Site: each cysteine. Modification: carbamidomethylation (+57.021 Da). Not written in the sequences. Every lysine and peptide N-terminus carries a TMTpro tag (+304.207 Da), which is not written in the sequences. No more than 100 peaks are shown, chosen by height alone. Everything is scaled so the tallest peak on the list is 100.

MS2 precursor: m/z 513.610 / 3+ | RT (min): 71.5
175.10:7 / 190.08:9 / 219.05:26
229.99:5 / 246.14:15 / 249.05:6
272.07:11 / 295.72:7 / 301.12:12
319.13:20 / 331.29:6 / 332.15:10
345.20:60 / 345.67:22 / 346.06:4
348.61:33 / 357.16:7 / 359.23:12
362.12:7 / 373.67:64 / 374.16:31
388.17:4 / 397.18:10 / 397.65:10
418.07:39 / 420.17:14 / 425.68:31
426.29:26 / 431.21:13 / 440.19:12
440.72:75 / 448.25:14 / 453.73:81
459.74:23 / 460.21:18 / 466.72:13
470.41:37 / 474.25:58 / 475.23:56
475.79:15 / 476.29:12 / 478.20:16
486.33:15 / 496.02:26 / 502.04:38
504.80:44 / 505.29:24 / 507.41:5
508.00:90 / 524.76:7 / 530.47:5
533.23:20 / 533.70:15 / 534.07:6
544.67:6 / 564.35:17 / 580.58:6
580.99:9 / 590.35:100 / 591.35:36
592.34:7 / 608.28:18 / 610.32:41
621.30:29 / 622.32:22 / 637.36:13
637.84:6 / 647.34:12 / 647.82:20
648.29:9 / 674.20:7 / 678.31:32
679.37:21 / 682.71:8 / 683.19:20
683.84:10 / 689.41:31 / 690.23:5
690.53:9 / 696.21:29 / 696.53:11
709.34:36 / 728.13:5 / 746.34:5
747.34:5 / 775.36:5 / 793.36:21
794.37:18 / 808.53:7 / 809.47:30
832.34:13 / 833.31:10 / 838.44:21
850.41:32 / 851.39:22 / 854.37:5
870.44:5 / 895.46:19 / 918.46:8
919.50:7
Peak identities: y1 (175.10), y2 (246.14), y3 (359.23), b1 (362.12), y7^2 (397.18), y8^2 (425.68), b6^2 (431.21), b7^2 (459.74), y4 (474.25), b8^2 (533.23), b3 (590.35), b3 isotope (591.35), y5 (621.30), b10^2 (647.82), y6 (678.31), b4 (689.41), b4 isotope (690.23), b5 (746.34), y7-18 (775.36), y7 (793.36), y8 (850.41), y8 isotope (851.39), b7 (918.46)
Candidates:
#1 GVEVGDGFDLAR (secure, 99%)
Mods: only the fixed ones; Formula: C61[13C]7H108N16[15N]2O22; Calculated monoisotopic mass: 1537.8061 Da; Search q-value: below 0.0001; Protein: Chorismate synthase (aroC, A0A291Q388); Protein positions: 265-276

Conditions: The origin of the sample is Streptomyces formicae. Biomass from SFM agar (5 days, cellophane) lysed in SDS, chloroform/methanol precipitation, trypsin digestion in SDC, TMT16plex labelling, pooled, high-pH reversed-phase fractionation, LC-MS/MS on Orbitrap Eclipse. Experimental condition: material: whole-cell biomass; medium: SFM agar; time: 5 days growth. enzyme=trypsin. Setup: Orbitrap Eclipse, CID. Fragment m/z values are accurate only to about 0.5.